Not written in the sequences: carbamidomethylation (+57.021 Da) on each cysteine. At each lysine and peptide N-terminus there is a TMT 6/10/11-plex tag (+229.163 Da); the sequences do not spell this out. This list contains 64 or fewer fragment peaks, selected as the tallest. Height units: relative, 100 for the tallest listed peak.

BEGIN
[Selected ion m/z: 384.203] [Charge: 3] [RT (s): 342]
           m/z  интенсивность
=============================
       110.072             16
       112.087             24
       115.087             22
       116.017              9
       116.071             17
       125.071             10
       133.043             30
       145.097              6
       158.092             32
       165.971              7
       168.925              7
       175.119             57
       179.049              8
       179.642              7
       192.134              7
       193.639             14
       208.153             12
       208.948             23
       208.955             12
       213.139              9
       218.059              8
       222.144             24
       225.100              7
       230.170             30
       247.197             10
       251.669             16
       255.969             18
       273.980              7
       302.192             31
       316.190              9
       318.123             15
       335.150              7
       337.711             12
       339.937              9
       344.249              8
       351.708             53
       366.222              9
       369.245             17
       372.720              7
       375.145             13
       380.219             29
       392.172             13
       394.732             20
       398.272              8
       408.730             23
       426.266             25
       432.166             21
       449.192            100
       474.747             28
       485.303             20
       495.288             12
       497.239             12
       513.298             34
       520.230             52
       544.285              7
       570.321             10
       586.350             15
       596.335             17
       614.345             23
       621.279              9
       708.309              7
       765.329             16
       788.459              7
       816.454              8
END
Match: RGSTAGGCR
Confidence in the match: very strong
Close rivals: none
Molecular formula: C41[13C]4H80N17[15N]O15S
Intensity explained: 58%
Cleavages seen: 8 of 8
Measured neutral mass: 1149.587 Da
Order taken from the database: none
Annotated peaks:
imm. R-17	112.087
imm. C(cam)	133.043
y1-17	158.092
y1	175.119
b1^2+	193.639
internal-GC	218.059
y4^2+	225.100
whole tag	230.170
b4^2+	316.190
y2-17	318.123
y2	335.150
b5^2+	351.708
y3-17	375.145
b6^2+	380.219
y3	392.172
b7^2+	408.730
b2-17	426.266
y4-17	432.166
y4	449.192
b3-17	513.298
y5	520.230
b4-17	614.345
y6	621.279
y7	708.309
y8	765.329
a7	788.459
b7	816.454

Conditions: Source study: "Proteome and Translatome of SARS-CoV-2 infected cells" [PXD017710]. The material is from Homo sapiens. The sample: run type: fraction series; material: cells; fraction: 4. Proteolytic enzyme: trypsin. MS/MS on Q Exactive HF, fragmentation by HCD.